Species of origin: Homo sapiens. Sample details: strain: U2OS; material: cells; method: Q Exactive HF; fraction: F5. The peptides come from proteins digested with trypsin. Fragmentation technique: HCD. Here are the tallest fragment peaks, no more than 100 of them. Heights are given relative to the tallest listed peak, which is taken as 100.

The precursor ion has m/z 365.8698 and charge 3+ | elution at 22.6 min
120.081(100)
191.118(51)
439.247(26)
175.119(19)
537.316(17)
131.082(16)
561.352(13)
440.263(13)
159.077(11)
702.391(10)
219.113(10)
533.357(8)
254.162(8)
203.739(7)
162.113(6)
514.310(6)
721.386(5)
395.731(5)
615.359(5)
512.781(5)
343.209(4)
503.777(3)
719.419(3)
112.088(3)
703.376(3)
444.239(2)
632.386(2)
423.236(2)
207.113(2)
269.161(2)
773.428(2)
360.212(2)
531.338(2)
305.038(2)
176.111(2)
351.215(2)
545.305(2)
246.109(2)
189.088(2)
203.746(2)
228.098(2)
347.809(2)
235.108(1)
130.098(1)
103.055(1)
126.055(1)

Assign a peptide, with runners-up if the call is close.
AFSASTSLRR
Assignment confidence: firm, 99%

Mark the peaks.
120.081: imm. F | 191.118: a2 | 439.247: y8++ | 175.119: y1 | 131.082: int(SA-CO) | 159.077: int(SA) | 702.391: y6-NH3 | 219.113: b2 | 514.310: y4-NH3 | 395.731: y7++ | 615.359: y5-NH3 | 512.781: y9++ | 503.777: y9-H2O++ | 719.419: y6 | 112.088: imm. R-NH3 | 632.386: y5 | 207.113: int(FS-CO) | 773.428: y7-NH3 | 360.212: y6++ | 531.338: y4 | 246.109: int(SAS) | 189.088: int(ST) | 228.098: int(SAS-H2O) | 235.108: int(FS)

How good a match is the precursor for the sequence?
The theoretical m/z is 365.8684, which gives an error of +3.9 ppm.

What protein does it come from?
Zinc finger protein 799 (ZNF799, Q96GE5), residues 289 to 298.